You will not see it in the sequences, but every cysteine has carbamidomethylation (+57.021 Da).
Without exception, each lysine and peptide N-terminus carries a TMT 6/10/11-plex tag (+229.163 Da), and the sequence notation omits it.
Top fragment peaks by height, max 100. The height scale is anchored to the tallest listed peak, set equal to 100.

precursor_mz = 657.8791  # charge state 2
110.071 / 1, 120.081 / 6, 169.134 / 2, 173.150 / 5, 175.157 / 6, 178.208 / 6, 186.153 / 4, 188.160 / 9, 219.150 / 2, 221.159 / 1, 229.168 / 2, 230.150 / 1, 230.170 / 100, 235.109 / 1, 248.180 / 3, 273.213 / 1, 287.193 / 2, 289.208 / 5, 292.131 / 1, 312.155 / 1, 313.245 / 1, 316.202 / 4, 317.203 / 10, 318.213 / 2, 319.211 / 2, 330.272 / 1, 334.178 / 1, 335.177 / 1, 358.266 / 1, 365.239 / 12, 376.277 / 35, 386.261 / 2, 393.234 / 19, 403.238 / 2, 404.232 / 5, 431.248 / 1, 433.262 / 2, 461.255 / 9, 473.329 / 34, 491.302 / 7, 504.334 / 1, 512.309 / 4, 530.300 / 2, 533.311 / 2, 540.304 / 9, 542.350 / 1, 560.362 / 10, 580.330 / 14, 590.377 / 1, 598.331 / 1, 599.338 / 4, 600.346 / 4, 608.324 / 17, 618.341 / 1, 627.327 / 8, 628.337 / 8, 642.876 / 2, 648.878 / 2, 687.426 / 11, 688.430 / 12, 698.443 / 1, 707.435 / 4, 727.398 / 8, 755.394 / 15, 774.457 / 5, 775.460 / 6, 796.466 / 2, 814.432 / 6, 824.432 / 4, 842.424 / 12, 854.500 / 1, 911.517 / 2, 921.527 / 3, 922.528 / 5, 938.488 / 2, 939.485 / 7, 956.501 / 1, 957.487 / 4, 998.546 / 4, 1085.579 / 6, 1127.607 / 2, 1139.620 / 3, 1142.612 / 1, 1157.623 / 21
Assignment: SSGFFSPK (confident, 99%)
Modified residues: only the fixed ones | Elemental formula: C56[13C]8H97N11[15N]2O16 | Calculated monoisotopic mass: 1313.7385 Da | Mass error: +3.9 ppm | Residues whose order the peaks leave open: none
Annotation:
Imm-F: 120.081
intact tag: 230.170
a1: 289.208
int(SGF): 292.131
b1: 317.203
y1-H2O: 358.266
y1: 376.277
b2: 404.232
a3: 433.262
b3: 461.255
y2: 473.329
y3-H2O: 542.350
y3: 560.362
a4: 580.330
b4: 608.324
precursor-H2O 2+: 648.878
y4: 707.435
a5: 727.398
b5: 755.394
a6: 814.432
b6: 842.424
y5: 854.500
y6: 911.517
b7: 939.485
y7: 998.546

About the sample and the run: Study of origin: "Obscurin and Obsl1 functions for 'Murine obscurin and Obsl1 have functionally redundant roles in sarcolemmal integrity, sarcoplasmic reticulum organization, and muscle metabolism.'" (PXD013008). The analysed material came from Mus musculus. The sample was digested using trypsin. Spectra from LTQ Orbitrap Elite, fragmentation method HCD.